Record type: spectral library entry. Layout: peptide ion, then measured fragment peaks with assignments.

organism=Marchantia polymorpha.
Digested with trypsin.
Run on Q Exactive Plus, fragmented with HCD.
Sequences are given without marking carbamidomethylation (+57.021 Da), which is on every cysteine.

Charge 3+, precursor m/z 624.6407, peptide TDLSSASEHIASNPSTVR
101.071, 25%;
102.055, 15% <imm. E>;
104.070, 6%;
110.071, 22% <imm. H>;
120.080, 11%;
129.066, 20%;
129.102, 27%;
130.086, 9%;
136.075, 39%;
143.117, 6%;
145.096, 10%;
147.112, 16%;
169.096, 7%;
171.076, 44%;
173.055, 7%;
173.128, 14% <LS-CO internal>;
175.119, 22% <y1>;
183.112, 10% <LS-H2O internal>;
189.086, 45% <a2>;
200.139, 9%;
201.123, 24% <LS internal>;
214.118, 6%;
217.081, 90% <b2>;
221.090, 7%;
229.118, 6% <DL internal>;
239.094, 11%;
240.134, 8%;
251.149, 8% <HI internal>;
270.143, 6%;
280.161, 6% <y5++>;
284.159, 6%;
295.102, 8%;
301.185, 11%;
330.163, 12% <b3>;
349.150, 16%;
354.140, 9% <SEH internal>;
506.277, 6%;
512.208, 10%;
519.289, 10%;
541.289, 27% <y10++>;
559.318, 32% <y5>;
571.246, 8%;
599.239, 14%;
649.323, 14% <y12++>;
668.821, 15%;
673.371, 17%;
684.329, 14%;
684.845, 19% <y13++>;
712.322, 23%;
728.363, 45% <y14++>;
753.857, 7%;
760.395, 37% <y7>;
762.865, 11% <y15-H2O++>;
771.745, 7%;
771.877, 100% <y15++>;
802.429, 24%;
819.408, 8% <y16-H2O++>;
828.419, 53% <y16++>;
831.430, 100% <y8>;
885.933, 17% <y17++>;
901.495, 20%;
944.515, 49% <y9>;
1081.566, 18% <y10>;
1086.567, 7%
Estimated confidence: confident

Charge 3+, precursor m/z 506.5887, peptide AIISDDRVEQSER
102.055, 1% <imm. E>;
120.081, 2%;
129.102, 2%;
136.075, 2%;
143.117, 11%;
147.112, 1%;
157.133, 52% <a2>;
158.092, 1% <y1-NH3>;
171.112, 4%;
173.128, 2% <IS-CO internal>;
175.118, 10% <y1>;
185.128, 18% <b2>;
199.180, 2%;
201.123, 2% <IS internal>;
214.086, 1%;
246.156, 2%;
419.997, 1%;
452.234, 11% <y7++>;
501.237, 1% <y4-H2O>;
509.748, 31% <y8++>;
519.249, 3% <y4>;
567.261, 7% <y9++>;
577.275, 1%;
602.267, 2% <y10-NH3++>;
610.777, 52% <y10++>;
648.291, 2% <y5>;
658.313, 6% <y11-H2O++>;
665.298, 1%;
667.319, 100% <y11++>;
717.350, 1%;
723.859, 3% <y12++>;
747.357, 2% <y6>;
815.385, 1%;
1159.520, 2%
Estimated confidence: confident

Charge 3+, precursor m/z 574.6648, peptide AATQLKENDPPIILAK
101.071, 10% <imm. Q>;
102.055, 8% <imm. E>;
115.087, 52% <a2>;
116.071, 13%;
119.081, 8%;
120.081, 34%;
129.102, 47% <y1-H2O>;
130.086, 11% <y1-NH3>;
136.075, 23%;
143.081, 47% <b2>;
147.112, 26% <y1>;
155.081, 10%;
173.128, 35%;
175.118, 21%;
199.107, 10%;
200.139, 11% <y2-H2O>;
201.123, 33% <y2-NH3>;
211.144, 8% <PI internal>;
212.102, 8% <TQ-H2O internal>;
217.133, 16%;
218.151, 17% <y2>;
230.112, 30% <TQ internal>;
242.185, 9% <LK internal>;
244.129, 9% <b3>;
245.129, 9%;
283.139, 20%;
288.202, 58%;
324.227, 12% <PII internal>;
327.730, 10% <y6++>;
331.232, 16% <y3>;
376.256, 87% <y7++>;
415.205, 7%;
443.257, 9%;
444.314, 13% <y4>;
477.236, 8% <b9-H2O++>;
487.210, 11% <KEND internal>;
492.259, 9%;
500.263, 14%;
500.763, 81%;
502.226, 8%;
544.979, 8%;
557.402, 7% <y5>;
600.295, 14%;
604.301, 7%;
605.299, 12%;
619.361, 14% <y11++>;
654.452, 57% <y6>;
675.900, 23% <y12++>;
713.319, 7%;
717.380, 12%;
718.382, 20%;
731.421, 13% <y13-NH3++>;
751.505, 100% <y7>;
790.454, 18% <y14++>;
829.400, 18%;
847.421, 12%;
848.423, 14%;
860.390, 16%;
902.476, 9%;
903.467, 36%;
947.489, 17%;
963.448, 7%;
971.472, 16% <b9>;
1109.605, 9% <y10>
Estimated confidence: confident

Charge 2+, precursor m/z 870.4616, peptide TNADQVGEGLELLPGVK
101.071, 4% <imm. Q>;
120.081, 63%;
123.515, 4%;
136.075, 6%;
147.113, 7% <y1>;
175.118, 13%;
186.087, 4% <NA internal>;
207.112, 13%;
210.025, 8%;
216.097, 33% <b2>;
231.112, 4%;
235.107, 20%;
244.092, 6% <DQ internal>;
249.123, 6%;
254.149, 6% <PGV internal>;
261.159, 4%;
263.102, 5%;
272.171, 13%;
287.134, 13% <b3>;
303.201, 4% <y3>;
315.129, 8% <ADQ internal>;
332.123, 19%;
346.139, 5%;
350.134, 35%;
364.148, 5%;
385.134, 7% <b4-NH3>;
400.254, 100% <y4>;
402.160, 12% <b4>;
419.188, 6%;
433.171, 9%;
435.201, 8%;
451.184, 5%;
469.208, 10%;
495.181, 4%;
512.207, 6% <b5-H2O>;
513.194, 7% <b5-NH3>;
513.338, 14% <y5>;
530.219, 12% <b5>;
564.241, 4%;
580.239, 4%;
598.249, 4%;
611.277, 5% <b6-H2O>;
612.262, 7% <b6-NH3>;
626.422, 7% <y6>;
629.287, 10% <b6>;
635.280, 23%;
712.388, 4%;
750.307, 19%;
755.467, 8% <y7>;
863.391, 23%;
868.548, 4% <y8>;
925.571, 22% <y9>;
978.418, 36%;
1054.614, 8% <y10>;
1111.633, 68% <y11>;
1141.480, 47%;
1210.704, 24% <y12>;
1242.528, 37%;
1321.743, 4% <y13-NH3>;
1338.760, 6% <y13>;
1389.595, 8%;
1453.785, 7% <y14>;
1504.624, 7%;
1524.819, 4% <y15>
Estimated confidence: confident

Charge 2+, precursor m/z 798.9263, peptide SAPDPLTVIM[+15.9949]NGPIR
101.071, 12%;
120.081, 24%;
129.103, 11%;
130.064, 5%;
130.086, 5%;
131.081, 9% <a2>;
136.075, 16%;
147.113, 10%;
159.076, 7% <b2>;
159.091, 6%;
175.118, 15% <y1>;
183.149, 18% <PL-CO internal>;
185.091, 12% <PD-CO internal>;
185.164, 17% <VI-CO internal>;
201.123, 7% <TV internal>;
211.144, 20% <PL internal>;
213.086, 65% <PD internal>;
213.159, 8% <VI internal>;
215.139, 5% <LT internal>;
228.133, 6% <a3>;
294.181, 9% <PLT-H2O internal>;
310.138, 10% <PDP internal>;
312.190, 8% <PLT internal>;
381.221, 5%;
385.254, 6% <y3>;
393.248, 5%;
395.228, 6%;
423.221, 17% <PDPL internal>;
424.296, 6%;
442.276, 11% <y4>;
506.258, 7%;
556.322, 10% <y5>;
581.845, 8% <y11-CH4SO++>;
604.843, 21% <y11-H2O++>;
605.337, 12% <y11-NH3++>;
613.847, 100% <y11++>;
616.809, 6%;
617.313, 6%;
623.337, 6% <PDPLTV internal>;
652.414, 5%;
665.338, 13%;
665.837, 15%;
671.370, 5%;
685.328, 7%;
703.349, 21% <y6>;
710.881, 7% <y13-H2O++>;
711.375, 7% <y13-NH3++>;
713.866, 16%;
714.364, 26%;
719.887, 66% <y13++>;
752.437, 10% <y7-CH4SO>;
816.437, 44% <y7>;
851.505, 5% <y8-CH4SO>;
915.506, 29% <y8>;
952.555, 14% <y9-CH4SO>;
1016.552, 56% <y9>;
1042.565, 6%;
1129.637, 10% <y10>;
1162.692, 14% <y11-CH4SO>;
1226.691, 47% <y11>;
1233.604, 7%;
1341.706, 11% <y12>;
1426.696, 5%;
1427.698, 7%
Estimated confidence: confident